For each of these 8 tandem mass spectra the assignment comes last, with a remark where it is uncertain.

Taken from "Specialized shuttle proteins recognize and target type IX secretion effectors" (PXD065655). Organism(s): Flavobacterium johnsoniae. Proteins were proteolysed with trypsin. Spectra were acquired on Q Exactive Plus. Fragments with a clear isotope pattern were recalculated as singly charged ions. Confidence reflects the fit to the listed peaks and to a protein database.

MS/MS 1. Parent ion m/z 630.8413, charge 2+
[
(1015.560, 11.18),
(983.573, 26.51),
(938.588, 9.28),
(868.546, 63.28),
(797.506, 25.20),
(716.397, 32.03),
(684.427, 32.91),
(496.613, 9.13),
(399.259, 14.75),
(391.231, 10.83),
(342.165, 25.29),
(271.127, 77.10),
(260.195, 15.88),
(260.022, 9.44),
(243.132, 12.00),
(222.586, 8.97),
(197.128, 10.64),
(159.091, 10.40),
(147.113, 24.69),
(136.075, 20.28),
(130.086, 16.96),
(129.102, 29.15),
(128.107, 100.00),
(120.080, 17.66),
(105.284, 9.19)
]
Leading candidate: unassigned
Measured neutral mass: 1259.668 Da

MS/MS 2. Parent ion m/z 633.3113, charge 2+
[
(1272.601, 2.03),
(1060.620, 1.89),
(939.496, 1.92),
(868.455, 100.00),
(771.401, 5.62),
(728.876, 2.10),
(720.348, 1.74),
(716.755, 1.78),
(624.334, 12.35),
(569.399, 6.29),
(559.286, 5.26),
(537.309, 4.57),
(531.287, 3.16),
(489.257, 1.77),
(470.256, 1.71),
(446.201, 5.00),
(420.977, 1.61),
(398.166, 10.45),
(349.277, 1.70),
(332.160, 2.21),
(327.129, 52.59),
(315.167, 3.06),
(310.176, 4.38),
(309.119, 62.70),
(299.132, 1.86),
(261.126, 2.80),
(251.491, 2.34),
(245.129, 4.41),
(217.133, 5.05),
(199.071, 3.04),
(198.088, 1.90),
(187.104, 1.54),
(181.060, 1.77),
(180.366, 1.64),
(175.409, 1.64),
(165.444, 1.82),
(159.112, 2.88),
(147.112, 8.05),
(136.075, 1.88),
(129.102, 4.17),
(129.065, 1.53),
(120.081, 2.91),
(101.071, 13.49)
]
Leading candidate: unknown
Measured neutral mass: 1264.608 Da

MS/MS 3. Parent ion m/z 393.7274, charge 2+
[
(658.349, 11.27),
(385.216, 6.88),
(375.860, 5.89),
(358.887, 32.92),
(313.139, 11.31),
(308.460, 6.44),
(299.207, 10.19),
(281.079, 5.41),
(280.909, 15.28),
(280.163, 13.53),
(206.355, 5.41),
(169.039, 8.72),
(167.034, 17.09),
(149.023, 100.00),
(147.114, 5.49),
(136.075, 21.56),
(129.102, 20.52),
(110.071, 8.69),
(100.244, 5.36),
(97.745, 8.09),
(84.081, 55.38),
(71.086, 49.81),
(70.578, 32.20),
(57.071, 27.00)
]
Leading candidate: none found
Measured neutral mass: 785.440 Da

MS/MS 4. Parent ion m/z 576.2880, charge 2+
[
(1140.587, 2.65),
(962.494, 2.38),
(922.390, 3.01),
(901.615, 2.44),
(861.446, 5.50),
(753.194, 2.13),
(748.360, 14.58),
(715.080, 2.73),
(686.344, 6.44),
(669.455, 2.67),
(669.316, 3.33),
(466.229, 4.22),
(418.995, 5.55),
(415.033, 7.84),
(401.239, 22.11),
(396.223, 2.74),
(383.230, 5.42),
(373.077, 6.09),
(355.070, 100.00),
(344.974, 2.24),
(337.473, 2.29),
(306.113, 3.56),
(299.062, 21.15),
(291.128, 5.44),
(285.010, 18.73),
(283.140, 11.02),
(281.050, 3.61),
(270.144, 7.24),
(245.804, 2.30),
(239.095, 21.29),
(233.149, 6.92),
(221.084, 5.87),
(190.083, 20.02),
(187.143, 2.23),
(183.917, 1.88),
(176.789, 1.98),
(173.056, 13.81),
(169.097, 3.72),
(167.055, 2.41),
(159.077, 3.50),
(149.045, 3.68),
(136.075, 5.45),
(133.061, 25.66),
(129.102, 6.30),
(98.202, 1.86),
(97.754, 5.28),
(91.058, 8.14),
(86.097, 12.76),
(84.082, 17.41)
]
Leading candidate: not identified
Measured neutral mass: 1150.561 Da

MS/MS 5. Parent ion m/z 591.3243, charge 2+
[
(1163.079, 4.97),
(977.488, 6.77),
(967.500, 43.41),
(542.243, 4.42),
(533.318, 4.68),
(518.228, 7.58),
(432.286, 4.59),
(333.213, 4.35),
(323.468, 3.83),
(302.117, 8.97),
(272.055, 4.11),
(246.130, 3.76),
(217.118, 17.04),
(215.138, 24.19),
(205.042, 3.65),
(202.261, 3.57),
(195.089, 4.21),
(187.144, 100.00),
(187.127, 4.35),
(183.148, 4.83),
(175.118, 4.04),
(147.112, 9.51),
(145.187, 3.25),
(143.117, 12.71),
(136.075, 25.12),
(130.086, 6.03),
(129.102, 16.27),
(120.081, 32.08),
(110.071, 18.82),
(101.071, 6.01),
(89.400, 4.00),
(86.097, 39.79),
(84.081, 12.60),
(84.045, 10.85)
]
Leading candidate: TIADTFTVVSK
Certainty: likely
Measured neutral mass: 1180.634 Da
Annotated peaks:
mz,ion
187.14,a2
967.50,y9
86.10,L/I immonium
120.08,F immonium
215.14,b2
217.12,y2-17
129.10,y1-18
84.08,K-17 immonium
147.11,y1
130.09,y1-17
432.29,y4
333.21,y3

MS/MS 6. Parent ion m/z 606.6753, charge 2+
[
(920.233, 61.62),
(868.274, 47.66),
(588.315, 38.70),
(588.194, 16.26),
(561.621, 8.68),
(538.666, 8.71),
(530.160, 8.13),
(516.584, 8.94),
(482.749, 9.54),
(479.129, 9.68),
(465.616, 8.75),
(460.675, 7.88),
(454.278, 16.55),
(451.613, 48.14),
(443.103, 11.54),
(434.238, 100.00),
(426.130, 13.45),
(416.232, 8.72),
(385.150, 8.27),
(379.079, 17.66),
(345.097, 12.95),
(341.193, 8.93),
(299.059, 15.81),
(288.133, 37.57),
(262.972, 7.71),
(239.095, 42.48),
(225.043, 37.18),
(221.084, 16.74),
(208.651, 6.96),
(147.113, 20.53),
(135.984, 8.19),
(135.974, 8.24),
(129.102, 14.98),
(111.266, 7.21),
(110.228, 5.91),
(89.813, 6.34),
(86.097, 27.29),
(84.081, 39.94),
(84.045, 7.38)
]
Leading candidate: none found
Measured neutral mass: 1211.336 Da

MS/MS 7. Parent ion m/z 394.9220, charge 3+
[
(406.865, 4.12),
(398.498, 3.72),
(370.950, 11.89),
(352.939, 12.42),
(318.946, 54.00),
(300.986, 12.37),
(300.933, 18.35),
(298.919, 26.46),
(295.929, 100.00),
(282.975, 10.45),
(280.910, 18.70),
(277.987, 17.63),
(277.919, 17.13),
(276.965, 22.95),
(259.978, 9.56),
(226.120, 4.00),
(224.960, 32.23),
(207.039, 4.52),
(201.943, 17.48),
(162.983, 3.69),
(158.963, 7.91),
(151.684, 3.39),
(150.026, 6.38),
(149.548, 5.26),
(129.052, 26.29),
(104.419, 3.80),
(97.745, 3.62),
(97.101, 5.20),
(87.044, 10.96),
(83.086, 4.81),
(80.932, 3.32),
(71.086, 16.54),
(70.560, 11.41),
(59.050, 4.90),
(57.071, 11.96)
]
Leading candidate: not identified
Measured neutral mass: 1181.744 Da

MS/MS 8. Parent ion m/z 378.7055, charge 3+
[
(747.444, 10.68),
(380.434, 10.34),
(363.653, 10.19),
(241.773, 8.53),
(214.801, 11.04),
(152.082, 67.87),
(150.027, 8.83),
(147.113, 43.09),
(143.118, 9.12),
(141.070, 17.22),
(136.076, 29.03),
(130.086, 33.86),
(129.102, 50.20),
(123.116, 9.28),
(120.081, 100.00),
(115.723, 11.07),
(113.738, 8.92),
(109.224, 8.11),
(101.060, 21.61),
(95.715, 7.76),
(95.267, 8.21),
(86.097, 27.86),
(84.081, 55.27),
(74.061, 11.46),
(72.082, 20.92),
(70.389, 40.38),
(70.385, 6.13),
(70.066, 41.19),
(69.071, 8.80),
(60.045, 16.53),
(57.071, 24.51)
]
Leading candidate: unidentified
Measured neutral mass: 1133.095 Da